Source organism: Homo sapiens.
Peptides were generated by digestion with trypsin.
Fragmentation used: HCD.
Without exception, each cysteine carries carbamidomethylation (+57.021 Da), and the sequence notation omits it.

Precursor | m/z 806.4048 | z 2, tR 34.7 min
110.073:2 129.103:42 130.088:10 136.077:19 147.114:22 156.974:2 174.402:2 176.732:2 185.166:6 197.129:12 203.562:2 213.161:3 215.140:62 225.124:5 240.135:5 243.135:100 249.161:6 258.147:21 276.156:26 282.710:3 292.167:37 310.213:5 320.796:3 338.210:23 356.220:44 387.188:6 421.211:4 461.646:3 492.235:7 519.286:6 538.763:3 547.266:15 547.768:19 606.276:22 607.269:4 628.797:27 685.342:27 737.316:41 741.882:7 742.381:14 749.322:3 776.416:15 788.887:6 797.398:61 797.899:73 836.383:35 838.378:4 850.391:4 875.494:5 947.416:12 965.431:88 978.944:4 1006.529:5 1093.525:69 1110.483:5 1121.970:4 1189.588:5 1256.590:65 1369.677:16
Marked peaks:
y1-H2O: 129.10
y1-NH3: 130.09
imm(Y): 136.08
y1: 147.11
a2: 215.14
b2-H2O: 225.12
b2: 243.14
y2-H2O: 258.15
y2: 276.16
int(YK): 292.17
b3-H2O: 338.21
b3: 356.22
y3-H2O: 387.19
int(YKE): 421.21
y4: 492.24
b4: 519.29
y9²⁺: 547.27
y9²⁺ 13C: 547.77
y5: 606.28
y10²⁺: 628.80
y11²⁺: 685.34
y6: 737.32
y12²⁺: 741.88
b6: 776.42
parent-H2O²⁺: 797.40
parent-NH3²⁺: 797.90
y7: 836.38
b7: 875.49
y8-H2O: 947.42
y8: 965.43
b8: 1006.53
y9: 1093.53
b10-H2O: 1189.59
y10: 1256.59
y11: 1369.68
Best hit: ELIYKEVMNSEEK - 0.99
Molecular formula: C70H114N16O25S
Calculated mass: 1610.7862 Da
Error: +5.5 ppm
Bonds covered: 11 of 12
From protein: Mitogen-activated protein kinase 10 (MAPK10, P53779)
Location: 392-404
Precursor neutral mass: 1610.795 Da
Stretches of unproven order: S10-E11